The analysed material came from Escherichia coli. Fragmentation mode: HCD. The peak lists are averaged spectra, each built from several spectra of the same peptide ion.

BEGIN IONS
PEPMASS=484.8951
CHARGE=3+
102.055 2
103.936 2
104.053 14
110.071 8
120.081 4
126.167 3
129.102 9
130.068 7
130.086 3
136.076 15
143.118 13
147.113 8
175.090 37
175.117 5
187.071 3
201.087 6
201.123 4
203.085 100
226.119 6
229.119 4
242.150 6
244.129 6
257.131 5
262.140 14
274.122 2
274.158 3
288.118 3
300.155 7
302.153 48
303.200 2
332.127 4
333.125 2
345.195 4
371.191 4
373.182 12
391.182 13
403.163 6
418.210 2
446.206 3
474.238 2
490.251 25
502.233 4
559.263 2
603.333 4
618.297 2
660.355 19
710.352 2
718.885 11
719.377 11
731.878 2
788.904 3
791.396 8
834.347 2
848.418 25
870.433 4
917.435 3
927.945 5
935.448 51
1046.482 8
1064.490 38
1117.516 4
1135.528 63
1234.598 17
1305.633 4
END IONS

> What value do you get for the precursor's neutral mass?
1451.663 Da = 3 × (m/z − 1.00728).

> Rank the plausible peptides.
M(+15.99)AVAESGMGIVEDK [98%]

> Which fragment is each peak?
- y1, 147.11
- y2, 262.14
- y3, 391.18
- y4, 490.25
- y5, 603.33
- y6, 660.36
- y7, 791.40
- y8, 848.42
- y9, 935.45
- y10, 1064.49
- y11, 1135.53
- y12, 1234.60
- y13, 1305.63
- y1-H2O, 129.10
- y1-NH3, 130.09
- y2-H2O, 244.13
- y9-H2O, 917.44
- y10-H2O, 1046.48
- y11-H2O, 1117.52
- y11-H2O++, 559.26
- internal AE, 201.09
- internal VE-CO, 201.12
- internal VE, 229.12
- internal AVA, 242.15
- internal AES, 288.12
- internal VAE, 300.16
- internal MGI, 302.15
- internal SGMG, 333.13
- internal AVAE, 371.19
- immonium E, 102.06
- immonium M, 104.05